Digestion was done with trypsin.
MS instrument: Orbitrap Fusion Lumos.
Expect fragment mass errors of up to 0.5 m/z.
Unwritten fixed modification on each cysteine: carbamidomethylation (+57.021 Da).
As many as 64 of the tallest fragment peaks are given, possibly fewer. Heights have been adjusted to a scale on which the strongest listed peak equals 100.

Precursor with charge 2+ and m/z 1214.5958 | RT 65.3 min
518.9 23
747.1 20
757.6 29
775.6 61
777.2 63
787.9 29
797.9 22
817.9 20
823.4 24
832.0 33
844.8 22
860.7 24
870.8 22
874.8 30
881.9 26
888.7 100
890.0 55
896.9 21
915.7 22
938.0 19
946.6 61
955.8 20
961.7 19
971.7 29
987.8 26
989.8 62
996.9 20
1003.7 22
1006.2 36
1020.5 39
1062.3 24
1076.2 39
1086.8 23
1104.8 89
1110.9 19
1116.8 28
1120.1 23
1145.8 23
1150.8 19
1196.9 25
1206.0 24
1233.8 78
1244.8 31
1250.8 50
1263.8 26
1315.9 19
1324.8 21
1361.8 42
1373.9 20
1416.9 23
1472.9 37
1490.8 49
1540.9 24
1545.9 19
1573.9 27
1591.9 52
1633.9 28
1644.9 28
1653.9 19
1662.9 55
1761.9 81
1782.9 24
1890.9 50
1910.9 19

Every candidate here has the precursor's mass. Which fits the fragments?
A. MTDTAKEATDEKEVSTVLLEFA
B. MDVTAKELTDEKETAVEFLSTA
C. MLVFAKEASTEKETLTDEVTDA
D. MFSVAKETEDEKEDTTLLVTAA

Answer: B
How many b and y ions does each candidate match? 2 for A, 21 for B, 2 for C and 2 for D.

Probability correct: 99%
Interpreted peaks:
757.6,b7-H2O
775.6,b7
832.0,b15^2
860.7,a8
881.9,b16^2
888.7,b8
961.7,a9
971.7,b9-H2O
989.8,b9
1076.2,b19^2
1086.8,b10-H2O
1104.8,b10
1206.0,precursor-H2O^2
1233.8,b11
1324.8,y12
1361.8,b12
1472.9,b13-H2O
1490.8,b13
1540.9,y14
1573.9,b14-H2O
1591.9,b14
1644.9,b15-H2O
1653.9,y15
1662.9,b15
1761.9,b16
1782.9,y16
1890.9,b17
1910.9,y17